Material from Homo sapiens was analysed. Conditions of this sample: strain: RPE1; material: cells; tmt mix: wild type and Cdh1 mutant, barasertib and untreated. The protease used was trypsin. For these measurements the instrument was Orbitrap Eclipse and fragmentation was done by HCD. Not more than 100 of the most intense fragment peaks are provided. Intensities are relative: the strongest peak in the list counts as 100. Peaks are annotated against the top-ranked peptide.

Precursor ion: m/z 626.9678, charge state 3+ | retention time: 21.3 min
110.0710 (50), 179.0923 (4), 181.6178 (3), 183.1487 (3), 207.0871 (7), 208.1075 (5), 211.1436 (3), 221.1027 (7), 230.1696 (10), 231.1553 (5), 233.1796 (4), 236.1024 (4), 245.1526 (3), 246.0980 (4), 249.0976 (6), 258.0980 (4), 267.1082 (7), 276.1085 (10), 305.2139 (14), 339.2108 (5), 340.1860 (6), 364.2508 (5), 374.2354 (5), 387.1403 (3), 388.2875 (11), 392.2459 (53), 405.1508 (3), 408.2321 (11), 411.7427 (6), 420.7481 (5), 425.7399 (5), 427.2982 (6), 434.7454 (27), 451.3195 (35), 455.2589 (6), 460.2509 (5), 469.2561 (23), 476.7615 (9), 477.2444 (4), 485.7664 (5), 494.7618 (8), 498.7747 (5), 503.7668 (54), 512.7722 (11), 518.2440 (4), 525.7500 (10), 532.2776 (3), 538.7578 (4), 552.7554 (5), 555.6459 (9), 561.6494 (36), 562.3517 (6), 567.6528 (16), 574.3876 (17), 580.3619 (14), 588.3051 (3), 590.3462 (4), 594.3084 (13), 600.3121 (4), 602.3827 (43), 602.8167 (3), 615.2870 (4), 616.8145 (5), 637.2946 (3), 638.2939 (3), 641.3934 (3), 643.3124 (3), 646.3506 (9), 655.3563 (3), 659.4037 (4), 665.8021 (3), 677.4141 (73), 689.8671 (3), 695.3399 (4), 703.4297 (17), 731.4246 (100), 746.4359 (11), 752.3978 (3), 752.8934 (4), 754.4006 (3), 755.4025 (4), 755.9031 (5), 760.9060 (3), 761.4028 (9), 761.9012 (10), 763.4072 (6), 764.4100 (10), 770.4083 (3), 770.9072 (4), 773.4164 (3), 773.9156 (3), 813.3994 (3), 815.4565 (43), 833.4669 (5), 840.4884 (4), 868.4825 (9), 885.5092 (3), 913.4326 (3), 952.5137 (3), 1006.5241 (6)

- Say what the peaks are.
  451.32 = y(1) +K(tmtpro); 580.36 = y(2) +E; 677.41 = y(3) +P; 339.21 = y(3)^2; 392.25 = b(1) +(tmtpro)-S; 602.38 = b(3) +PL; 731.42 = b(4) +E; 868.48 = b(5) +H; 434.75 = b(5)^2; 518.24 = b(6)^2 +S(ph); 562.35 = y(2)-H2O; 659.40 = y(3)-H2O; 746.44 = y(4)-H3PO4; 913.43 = y(5)-H3PO4; 525.75 = y(6)-H3PO4^2; 695.34 = y(9)-H3PO4^2; 425.74 = b(5)-H2O^2; 469.26 = b(6)-H3PO4^2; 552.76 = b(7)-H3PO4^2; 665.80 = b(9)-H3PO4^2; 364.25 = a(1); 574.39 = a(3); 703.43 = a(4); 840.49 = a(5); 594.31 = p-H3PO4^3; 183.15 = int(PL-CO); 211.14 = int(PL); 249.10 = int(EH-H2O); 267.11 = int(EH); 340.19 = int(PLE); 477.24 = int(PLEH); 110.07 = imm. H; 305.21 = tag ion

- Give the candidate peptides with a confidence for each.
  (tmtpro)-SPLEHS(ph)S(ph)PEK(tmtpro) (confidence 0.99)

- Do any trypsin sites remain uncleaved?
  No site was missed.